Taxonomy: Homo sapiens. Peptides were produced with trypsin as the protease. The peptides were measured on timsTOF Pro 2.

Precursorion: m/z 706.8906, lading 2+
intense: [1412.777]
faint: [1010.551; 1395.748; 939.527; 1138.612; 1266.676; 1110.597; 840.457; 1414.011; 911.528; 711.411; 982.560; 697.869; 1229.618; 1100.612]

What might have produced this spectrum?
* LRLQAEEVAQQK (very high)

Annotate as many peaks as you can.
711.41 = b6 | 840.46 = b7 | 911.53 = a8 | 939.53 = b8 | 982.56 = a9 | 1010.55 = b9 | 1138.61 = b10 | 1266.68 = b11 | 1412.78 = parent

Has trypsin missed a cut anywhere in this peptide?
Yes, 1: after R2.